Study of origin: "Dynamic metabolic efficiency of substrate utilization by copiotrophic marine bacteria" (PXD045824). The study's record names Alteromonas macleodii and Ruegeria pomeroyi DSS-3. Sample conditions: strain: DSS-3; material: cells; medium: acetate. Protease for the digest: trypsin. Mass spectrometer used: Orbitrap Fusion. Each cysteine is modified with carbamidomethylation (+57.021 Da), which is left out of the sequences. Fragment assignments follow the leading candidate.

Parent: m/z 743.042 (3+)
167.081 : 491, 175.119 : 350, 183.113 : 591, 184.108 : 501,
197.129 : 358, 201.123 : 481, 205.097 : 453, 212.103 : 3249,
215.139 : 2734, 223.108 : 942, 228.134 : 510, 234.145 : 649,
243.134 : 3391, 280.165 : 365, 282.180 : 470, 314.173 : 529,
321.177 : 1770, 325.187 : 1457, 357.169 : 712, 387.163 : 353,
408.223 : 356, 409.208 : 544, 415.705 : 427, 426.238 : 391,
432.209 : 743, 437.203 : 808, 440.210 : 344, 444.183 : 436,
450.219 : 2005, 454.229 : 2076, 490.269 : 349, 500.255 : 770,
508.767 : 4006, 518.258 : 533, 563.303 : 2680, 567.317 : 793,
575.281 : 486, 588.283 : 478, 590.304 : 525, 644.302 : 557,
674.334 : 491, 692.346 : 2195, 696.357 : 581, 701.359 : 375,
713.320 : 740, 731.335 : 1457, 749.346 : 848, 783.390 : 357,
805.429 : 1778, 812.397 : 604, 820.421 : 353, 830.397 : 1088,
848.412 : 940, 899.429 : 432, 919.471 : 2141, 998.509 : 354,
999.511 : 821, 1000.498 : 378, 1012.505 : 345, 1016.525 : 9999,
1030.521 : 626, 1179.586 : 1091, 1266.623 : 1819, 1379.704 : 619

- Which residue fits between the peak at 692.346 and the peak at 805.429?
  Observed 113.083, residue mass 113.084, matched to leucine or isoleucine (L/I).

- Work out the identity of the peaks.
  234.145 = y2, 321.177 = y3, 450.219 = y4, 563.303 = y5, 692.346 = y6, 805.429 = y7, 919.471 = y8, 1016.525 = y9, 508.767 = y9++, 1179.586 = y10, 590.304 = y10++, 1266.623 = y11, 1379.704 = y12, 243.134 = b2, 314.173 = b3, 518.258 = b5, 575.281 = b6, 749.346 = b8, 848.412 = b9, 432.209 = y4-H2O, 674.334 = y6-H2O, 998.509 = y9-H2O, 500.255 = b5-H2O, 644.302 = b7-H2O, 731.335 = b8-H2O, 830.397 = b9-H2O, 1030.521 = b11-H2O, 215.139 = a2, 490.269 = a5, 820.421 = a9, 183.113 = int(LS-H2O), 184.108 = int(PN-CO), 201.123 = int(LS), 205.097 = int(GF), 212.103 = int(PN), 228.134 = int(NL), 325.187 = int(PNL), 454.229 = int(PNLE), 567.317 = int(PNLEI), 696.357 = int(PNLEIE)

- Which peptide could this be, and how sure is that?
    LEAGFGSSVLSYPNLEIESSK: 0.99

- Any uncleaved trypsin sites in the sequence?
  The peptide contains none.